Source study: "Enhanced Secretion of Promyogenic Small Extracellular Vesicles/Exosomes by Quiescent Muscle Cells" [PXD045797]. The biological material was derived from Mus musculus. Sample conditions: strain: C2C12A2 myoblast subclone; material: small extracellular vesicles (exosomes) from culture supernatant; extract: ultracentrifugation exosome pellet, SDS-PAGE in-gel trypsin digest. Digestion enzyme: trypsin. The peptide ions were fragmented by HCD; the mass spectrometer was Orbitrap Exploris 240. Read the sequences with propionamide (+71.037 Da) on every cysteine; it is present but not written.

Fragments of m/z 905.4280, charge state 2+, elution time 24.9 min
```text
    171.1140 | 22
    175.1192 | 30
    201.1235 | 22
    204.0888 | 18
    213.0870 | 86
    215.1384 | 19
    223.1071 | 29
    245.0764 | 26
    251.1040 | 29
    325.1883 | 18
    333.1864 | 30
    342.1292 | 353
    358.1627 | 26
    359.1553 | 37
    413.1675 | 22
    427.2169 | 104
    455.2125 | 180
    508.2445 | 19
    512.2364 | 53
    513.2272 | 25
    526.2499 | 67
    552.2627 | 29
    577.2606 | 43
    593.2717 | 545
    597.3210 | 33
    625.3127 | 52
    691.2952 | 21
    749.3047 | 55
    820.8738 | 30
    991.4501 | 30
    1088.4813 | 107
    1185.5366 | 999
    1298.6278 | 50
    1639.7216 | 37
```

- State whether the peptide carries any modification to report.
  The answer is no.

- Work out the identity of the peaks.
  175.12: y1 +R, 333.19: y3 +AS, 577.26: y5 +ED, 749.30: y7 +GD, 991.45: y9 +LE, 1088.48: y10 +P, 1185.54: y11 +P, 593.27: y11++, 1298.63: y12 +I, 1639.72: y15 +PDE, 171.11: b2 +AV, 512.24: b5 +PDE, 625.31: b6 +I, 597.32: a6, 213.09: PD internal, 245.08: DE internal, 342.13: PDE internal, 358.16: DEI internal, 455.21: PDEI internal, 552.26: PDEIP internal

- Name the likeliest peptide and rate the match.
  AVPDEIPPLEGDEDASR
Certainty: 99%

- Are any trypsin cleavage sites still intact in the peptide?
  None.